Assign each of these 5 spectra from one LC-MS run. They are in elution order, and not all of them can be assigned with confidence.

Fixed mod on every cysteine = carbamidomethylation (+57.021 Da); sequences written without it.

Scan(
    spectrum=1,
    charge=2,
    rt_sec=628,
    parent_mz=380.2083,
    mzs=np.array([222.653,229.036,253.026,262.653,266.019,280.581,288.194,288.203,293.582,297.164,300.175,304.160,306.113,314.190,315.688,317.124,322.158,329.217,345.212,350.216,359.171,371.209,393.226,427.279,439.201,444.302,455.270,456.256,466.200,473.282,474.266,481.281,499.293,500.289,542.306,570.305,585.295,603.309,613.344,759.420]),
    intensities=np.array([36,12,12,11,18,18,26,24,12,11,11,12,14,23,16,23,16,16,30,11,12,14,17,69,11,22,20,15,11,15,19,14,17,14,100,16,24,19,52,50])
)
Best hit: none found

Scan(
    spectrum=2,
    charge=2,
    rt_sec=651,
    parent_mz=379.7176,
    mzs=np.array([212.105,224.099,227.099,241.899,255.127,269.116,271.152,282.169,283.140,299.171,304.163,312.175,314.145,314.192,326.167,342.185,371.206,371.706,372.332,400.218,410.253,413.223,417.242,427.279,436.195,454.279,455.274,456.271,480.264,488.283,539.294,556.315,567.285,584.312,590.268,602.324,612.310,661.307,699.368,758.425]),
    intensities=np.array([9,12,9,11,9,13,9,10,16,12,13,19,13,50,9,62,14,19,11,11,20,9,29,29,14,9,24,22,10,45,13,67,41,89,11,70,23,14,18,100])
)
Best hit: no reliable match

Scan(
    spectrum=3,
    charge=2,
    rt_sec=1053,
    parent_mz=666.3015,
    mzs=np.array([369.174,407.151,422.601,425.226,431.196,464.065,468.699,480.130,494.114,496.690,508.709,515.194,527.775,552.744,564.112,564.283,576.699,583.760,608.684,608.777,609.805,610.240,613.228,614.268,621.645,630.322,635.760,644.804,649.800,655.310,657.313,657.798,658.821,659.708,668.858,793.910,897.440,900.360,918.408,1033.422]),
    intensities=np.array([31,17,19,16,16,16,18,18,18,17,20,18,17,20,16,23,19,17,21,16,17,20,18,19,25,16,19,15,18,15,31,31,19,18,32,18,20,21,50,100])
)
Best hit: none found

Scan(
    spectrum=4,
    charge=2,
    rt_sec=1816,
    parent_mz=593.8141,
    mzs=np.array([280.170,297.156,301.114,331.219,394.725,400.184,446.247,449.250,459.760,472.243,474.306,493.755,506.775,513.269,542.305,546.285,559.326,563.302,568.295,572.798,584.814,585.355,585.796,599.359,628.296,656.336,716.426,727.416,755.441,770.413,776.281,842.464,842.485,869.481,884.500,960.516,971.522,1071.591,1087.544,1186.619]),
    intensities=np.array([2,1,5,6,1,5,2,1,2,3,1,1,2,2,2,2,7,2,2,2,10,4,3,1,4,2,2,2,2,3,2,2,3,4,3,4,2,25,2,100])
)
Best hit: not identified

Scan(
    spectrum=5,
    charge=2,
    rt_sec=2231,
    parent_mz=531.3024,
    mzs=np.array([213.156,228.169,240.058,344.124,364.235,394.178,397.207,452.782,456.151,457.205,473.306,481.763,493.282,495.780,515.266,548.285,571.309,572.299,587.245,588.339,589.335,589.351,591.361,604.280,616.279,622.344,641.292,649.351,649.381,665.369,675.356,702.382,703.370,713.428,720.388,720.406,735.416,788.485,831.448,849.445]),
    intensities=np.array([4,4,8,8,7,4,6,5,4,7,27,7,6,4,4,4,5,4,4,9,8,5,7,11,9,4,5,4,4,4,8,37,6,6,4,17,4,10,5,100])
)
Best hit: none found

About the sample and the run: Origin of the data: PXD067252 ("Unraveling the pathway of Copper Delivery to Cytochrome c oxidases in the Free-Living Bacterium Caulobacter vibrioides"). The biological material was derived from Caulobacter vibrioides NA1000. Experimental condition: strain: NA1000; material: whole cells. Protein digestion was performed with trypsin. MS/MS acquired on timsTOF Pro.